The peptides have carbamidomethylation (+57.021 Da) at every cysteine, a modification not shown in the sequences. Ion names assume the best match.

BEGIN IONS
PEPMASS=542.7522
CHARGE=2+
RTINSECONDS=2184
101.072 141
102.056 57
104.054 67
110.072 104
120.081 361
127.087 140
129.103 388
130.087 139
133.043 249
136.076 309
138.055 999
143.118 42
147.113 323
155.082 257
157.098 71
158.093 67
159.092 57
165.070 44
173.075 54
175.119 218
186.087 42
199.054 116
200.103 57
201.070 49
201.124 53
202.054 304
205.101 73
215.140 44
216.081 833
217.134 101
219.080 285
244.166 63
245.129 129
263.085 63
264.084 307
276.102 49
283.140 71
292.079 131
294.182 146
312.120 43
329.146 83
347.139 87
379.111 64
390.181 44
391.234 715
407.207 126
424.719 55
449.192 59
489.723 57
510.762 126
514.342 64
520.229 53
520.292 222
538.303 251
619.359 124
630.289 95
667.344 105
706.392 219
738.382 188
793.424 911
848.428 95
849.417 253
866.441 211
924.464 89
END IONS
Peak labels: 175.119 (y1 +R), 407.207 (y3 +TM), 520.292 (y4 +L), 619.359 (y5 +V), 706.392 (y6 +S), 793.424 (y7 +S), 924.464 (y8 +M), 292.079 (b2 +CM), 379.111 (b3 +S), 158.093 (y1-NH3), 390.181 (y3-NH3), 133.043 (a1), 264.084 (a2), 104.054 (imm. M)
Possible sequences:
1) CMSSVLTMR (confidence 0.99)
Modified residues: only the fixed ones | Bonds covered: 7 of 8 | From protein: UPF0577 protein KIAA1324-like (LOC116295656, A0A6P8HVN7) | Residues: 152-160 | Neutral mass: 1083.490 Da | Stretches of unproven order: T7-M8
Probable co-eluting peptide: AM[Oxidation]QAEFPFK (2+), giving 147.113 (y1), 219.080 (b2), 294.182 (y2), 347.139 (b3), 391.234 (y3), 538.303 (y4), 667.344 (y5), 738.382 (y6), 866.441 (y7)

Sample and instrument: The sample was obtained from Actinia fragacea. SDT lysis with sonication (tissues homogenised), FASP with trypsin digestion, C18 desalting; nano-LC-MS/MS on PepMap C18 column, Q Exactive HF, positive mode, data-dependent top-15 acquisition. Sample details: extract: SDT buffer protein extract, trypsin digest. Enzyme: trypsin. Tandem mass spectra were obtained on Q Exactive HF by means of HCD fragmentation.